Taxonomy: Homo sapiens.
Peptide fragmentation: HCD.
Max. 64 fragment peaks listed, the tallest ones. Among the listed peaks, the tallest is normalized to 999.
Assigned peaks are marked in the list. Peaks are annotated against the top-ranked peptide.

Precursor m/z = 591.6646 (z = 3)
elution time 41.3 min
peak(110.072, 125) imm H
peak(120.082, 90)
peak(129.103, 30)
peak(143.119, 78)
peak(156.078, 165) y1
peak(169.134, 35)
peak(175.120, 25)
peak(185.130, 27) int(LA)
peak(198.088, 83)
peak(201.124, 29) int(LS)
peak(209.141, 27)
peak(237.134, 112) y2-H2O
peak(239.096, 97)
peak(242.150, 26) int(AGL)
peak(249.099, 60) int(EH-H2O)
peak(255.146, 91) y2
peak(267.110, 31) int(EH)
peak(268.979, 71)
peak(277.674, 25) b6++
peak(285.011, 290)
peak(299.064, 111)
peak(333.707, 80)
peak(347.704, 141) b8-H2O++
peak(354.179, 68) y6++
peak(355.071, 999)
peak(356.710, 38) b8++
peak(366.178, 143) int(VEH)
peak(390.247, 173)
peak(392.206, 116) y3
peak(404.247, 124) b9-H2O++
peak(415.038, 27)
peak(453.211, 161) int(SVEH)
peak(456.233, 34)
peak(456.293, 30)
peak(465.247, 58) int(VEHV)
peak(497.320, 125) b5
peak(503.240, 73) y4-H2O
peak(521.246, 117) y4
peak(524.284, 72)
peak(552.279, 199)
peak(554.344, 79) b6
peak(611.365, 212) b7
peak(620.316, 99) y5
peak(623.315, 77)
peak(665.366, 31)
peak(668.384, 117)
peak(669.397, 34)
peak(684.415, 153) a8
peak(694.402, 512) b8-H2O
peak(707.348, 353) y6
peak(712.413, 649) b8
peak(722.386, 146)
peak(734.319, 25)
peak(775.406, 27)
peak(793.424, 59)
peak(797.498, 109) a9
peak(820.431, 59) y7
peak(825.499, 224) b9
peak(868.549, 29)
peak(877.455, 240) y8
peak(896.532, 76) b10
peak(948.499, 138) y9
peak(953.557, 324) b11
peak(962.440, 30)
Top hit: RVAGLGGTLAGLSVEHVH (near certain, 99%)
Mods: none
Precursor error: +1.5 ppm
Share of listed intensity explained: 62%
Protein match: Bcl-2-like protein 12 (BCL2L12, Q9HB09)
Position in protein: 205-222
Observed mass: 1771.972 Da